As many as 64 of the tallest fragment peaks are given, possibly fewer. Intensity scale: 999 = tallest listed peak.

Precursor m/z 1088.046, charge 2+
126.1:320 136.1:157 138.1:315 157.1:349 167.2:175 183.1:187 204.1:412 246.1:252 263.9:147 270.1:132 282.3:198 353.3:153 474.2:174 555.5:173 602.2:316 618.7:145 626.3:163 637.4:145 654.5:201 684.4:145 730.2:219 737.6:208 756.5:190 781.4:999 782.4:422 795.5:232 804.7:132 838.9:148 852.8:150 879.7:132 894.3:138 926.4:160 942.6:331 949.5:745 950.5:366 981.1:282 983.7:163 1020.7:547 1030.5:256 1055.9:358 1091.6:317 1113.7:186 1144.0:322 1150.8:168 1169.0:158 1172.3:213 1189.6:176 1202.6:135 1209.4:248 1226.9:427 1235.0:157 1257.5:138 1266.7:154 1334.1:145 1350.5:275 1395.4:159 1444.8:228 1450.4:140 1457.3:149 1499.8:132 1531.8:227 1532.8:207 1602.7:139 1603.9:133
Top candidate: GSFPLAASGPAQAAPAPPPEDAR
Confidence in the match: 0.99
Mods: none | Molecular formula: C96H147N27O31 | From protein: Polyisoprenoid diphosphate/phosphate phosphohydrolase PLPP6 (Plpp6, Q9D4F2) | Position in protein: 66-88 | Order not shown by the fragments: G1-F3, P4-A6, G9-Q12, P15-A16, P18-D21, A22-R23
Annotation:
157.1 y1-H2O
246.1 y2
684.4 y6
781.4 y7
782.4 y7 isotope
942.6 y20++
949.5 y9
950.5 y9 isotope
1020.7 y10
1091.6 y11
1202.6 y12-NH3
1444.8 y15
1531.8 y16
1532.8 y16 isotope
1602.7 y17
1603.9 y17 isotope

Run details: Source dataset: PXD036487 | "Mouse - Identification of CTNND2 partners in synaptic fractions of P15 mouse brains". The sample originates from Mus musculus. Proteins were proteolysed with trypsin. Fragmentation by HCD; spectra measured on Orbitrap Fusion. Fragment m/z values are accurate only to about 0.5.